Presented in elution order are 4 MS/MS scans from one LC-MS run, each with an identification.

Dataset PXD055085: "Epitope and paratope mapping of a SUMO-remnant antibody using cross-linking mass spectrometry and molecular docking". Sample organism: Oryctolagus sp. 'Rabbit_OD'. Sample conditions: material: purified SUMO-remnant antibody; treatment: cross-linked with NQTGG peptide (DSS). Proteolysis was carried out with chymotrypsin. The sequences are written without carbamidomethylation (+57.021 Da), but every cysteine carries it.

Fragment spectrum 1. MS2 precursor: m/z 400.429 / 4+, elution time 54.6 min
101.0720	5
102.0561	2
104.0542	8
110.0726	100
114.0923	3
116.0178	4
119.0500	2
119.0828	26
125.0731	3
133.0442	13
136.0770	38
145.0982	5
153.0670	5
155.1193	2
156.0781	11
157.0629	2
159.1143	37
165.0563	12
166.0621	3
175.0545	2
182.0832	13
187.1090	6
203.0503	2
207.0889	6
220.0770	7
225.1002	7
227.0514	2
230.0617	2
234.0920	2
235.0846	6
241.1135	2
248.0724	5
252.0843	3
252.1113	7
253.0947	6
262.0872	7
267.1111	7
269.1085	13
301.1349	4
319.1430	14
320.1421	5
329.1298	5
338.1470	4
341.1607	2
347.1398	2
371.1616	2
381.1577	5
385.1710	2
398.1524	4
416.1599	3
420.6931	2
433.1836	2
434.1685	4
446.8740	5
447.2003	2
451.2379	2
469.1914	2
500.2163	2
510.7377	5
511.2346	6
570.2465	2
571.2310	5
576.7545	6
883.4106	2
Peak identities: 182.08 y1 +Y, 319.14 y2 +H, 433.18 y3 +N, 570.25 y4 +H, 883.41 y7 +EAL, 510.74 y8^2 +H, 262.09 b2 +TC, 416.16 y3-NH3, 234.09 a2, 159.11 int(SV-CO), 187.11 int(SV), 220.08 int(CS-CO), 230.06 int(CS-H2O), 241.11 int(MH-CO), 248.07 int(CS), 252.11 int(HN), 267.11 int(HE), 269.11 int(MH), 329.13 int(CSV-H2O), 338.15 int(HEA), 347.14 int(CSV), 398.15 int(MHE), 469.19 int(MHEA), 102.06 imm E, 104.05 imm M, 110.07 imm H, 133.04 imm C(cam), 136.08 imm Y, 511.23 y8^2 13C
Peptide call: TCSVMHEALHNHY (99%)
Monoisotopic mass: 1597.6766 Da | Bond coverage: 7 of 12 | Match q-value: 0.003 | Stretches of unproven order: T1-C2, S3-M5, E7-L9

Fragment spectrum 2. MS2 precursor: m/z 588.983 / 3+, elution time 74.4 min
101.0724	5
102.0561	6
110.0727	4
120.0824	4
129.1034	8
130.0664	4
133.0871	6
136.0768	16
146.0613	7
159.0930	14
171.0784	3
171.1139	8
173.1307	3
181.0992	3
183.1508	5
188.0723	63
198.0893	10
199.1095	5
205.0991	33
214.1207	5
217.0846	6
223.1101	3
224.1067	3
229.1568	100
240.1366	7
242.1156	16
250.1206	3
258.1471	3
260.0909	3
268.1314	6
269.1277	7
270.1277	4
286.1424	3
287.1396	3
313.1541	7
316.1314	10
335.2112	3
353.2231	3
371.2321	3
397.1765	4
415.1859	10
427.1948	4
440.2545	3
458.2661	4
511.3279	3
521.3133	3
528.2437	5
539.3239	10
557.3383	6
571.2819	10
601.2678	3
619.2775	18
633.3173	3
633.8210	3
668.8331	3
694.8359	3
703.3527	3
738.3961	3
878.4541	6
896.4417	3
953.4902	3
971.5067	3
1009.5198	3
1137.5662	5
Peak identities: 229.16 y2 +PL, 242.12 b2 +(+26.02)-TN, 313.15 b3 +A, 427.19 b4 +N, 528.24 b5 +T, 1009.52 b9, 1137.57 b10 +Q, 633.32 b11^2 +Q, 668.83 b12^2 +A, 224.11 b2-H2O, 703.35 b13-H2O^2, 214.12 a2, 738.40 int(PDRLQQ), 101.07 imm Q, 633.82 b11^2 13C
Peptide call: (+26.02)-TNANTPDRLQQASLPL (90%)
Monoisotopic mass: 1763.9166 Da | Bond coverage: 9 of 15 | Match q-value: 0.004 | Stretches of unproven order: T1-N2, P6-L9, S13-L14, P15-L16

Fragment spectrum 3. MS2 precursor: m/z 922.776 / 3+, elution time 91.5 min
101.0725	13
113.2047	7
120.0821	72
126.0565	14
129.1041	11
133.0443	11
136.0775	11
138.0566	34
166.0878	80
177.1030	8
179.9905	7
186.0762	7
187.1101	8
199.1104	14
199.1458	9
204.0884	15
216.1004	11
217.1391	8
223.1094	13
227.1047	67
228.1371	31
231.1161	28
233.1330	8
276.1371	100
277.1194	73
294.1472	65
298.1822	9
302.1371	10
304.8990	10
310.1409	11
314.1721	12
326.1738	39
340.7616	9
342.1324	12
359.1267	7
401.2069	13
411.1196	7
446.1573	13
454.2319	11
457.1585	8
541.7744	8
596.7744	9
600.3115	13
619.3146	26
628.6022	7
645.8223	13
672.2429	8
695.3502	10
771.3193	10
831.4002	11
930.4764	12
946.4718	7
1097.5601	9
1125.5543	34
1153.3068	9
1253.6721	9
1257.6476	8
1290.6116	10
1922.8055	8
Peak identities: 166.09 y1 +F, 294.15 y2 +Q, 619.31 y5 +PEV, 831.40 b7, 930.48 b8 +V, 1290.61 b11 +TCV, 645.82 b11^2, 695.35 b12^2 +V, 276.14 y2-H2O, 277.12 y2-NH3, 233.13 a2, 302.14 int(DVS), 314.17 int(VVD), 326.17 int(PEV), 342.13 int(DPE), 401.21 int(VDVS), 446.16 int(SQDD), 454.23 int(PEVQ), 457.16 int(DDPE), 101.07 imm Q, 120.08 imm F, 133.04 imm C(cam)
Peptide call: M(+15.99)ISRTPEVTCVVVDVSQDDPEVQF (90%)
Monoisotopic mass: 2765.2888 Da | Bond coverage: 7 of 23 | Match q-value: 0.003 | Stretches of unproven order: M1-E7, T9-V11, V13-D19, P20-V22

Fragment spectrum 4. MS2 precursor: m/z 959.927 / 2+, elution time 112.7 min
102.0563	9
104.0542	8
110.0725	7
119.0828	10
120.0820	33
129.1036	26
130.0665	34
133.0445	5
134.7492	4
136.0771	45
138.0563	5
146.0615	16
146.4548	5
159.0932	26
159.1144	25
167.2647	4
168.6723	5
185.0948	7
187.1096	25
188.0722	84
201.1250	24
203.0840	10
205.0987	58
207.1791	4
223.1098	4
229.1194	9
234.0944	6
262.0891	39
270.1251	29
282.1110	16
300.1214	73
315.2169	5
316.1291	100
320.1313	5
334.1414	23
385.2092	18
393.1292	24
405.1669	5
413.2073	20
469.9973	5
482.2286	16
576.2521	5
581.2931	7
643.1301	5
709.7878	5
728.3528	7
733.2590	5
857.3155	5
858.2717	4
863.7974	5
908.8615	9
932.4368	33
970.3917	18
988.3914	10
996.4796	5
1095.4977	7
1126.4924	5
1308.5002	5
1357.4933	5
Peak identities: 205.10 y1 +W, 334.14 y2 +E, 932.44 y8, 1095.50 y9 +Y, 262.09 b2 +TC, 393.13 b3 +M, 316.13 y2-H2O, 970.39 b8-NH3, 234.09 a2, 159.11 int(SV-CO), 185.09 int(PS), 187.11 int(SV), 201.13 int(IS), 229.12 int(DI), 282.11 int(PSD-H2O), 300.12 int(PSD), 405.17 int(CMI), 413.21 int(PSDI), 102.06 imm E, 104.05 imm M, 120.08 imm F, 133.04 imm C(cam), 136.08 imm Y, 159.09 imm W
Peptide call: TCMINGFYPSDISVEW (90%)
Monoisotopic mass: 1917.8277 Da | Bond coverage: 6 of 15 | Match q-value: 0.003 | Stretches of unproven order: T1-C2, I4-F7, P9-V14